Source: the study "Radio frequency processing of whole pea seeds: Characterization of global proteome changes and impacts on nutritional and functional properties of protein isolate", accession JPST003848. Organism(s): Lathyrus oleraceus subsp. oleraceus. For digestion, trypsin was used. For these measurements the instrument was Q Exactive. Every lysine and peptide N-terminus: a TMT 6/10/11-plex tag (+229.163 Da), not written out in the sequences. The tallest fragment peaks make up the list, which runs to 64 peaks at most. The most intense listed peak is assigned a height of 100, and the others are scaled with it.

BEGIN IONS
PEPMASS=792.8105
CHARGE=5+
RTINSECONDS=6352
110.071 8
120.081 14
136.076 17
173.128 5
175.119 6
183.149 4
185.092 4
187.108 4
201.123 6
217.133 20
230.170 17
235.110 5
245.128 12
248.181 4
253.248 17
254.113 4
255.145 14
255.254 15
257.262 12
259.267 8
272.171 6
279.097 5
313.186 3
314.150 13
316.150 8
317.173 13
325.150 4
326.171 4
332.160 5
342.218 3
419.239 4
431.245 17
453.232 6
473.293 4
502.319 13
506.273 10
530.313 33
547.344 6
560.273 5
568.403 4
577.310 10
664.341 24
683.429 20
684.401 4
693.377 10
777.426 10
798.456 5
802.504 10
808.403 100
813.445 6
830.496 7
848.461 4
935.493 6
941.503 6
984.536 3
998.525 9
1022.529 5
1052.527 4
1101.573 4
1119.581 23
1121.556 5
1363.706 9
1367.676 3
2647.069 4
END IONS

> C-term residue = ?
R, that is, arginine.

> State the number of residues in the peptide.
Residue count: 31.

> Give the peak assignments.
120.081 = Imm-F | 136.076 = Imm-Y | 173.128 = internal-SL-28 | 175.119 = y_1 | 185.092 = internal-PS | 201.123 = internal-SL | 230.170 = intact tag | 235.110 = internal-FS | 245.128 = y_4-17^2+ | 255.145 = y_2-17 | 272.171 = y_2 | 279.097 = internal-YD | 314.150 = internal-PFS-18 | 316.150 = internal-SLD | 326.171 = internal-DPL | 332.160 = internal-PFS | 419.239 = y_3 | 431.245 = b_2 | 473.293 = internal-KD | 502.319 = a_3 | 506.273 = y_4 | 530.313 = b_3 | 560.273 = internal-PFSLD | 568.403 = internal-PLK | 577.310 = y_5 | 664.341 = y_6 | 683.429 = internal-DPLK | 693.377 = b_4 | 777.426 = y_7 | 808.403 = b_5 | 830.496 = internal-PLKDF | 848.461 = y_8 | 935.493 = y_9 | 1022.529 = y_10 | 1052.527 = b_7 | 1101.573 = y_11-18 | 1119.581 = y_11 | 1121.556 = b_8-18 | 1363.706 = y_13 | 1367.676 = b_10

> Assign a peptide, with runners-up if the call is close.
SNVYDPFSLDVWDPLKDFPFPSSALSASFPR
Match probability: 0.99

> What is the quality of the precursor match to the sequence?
The calculated value is m/z 792.8110, and the resulting error is -0.7 ppm.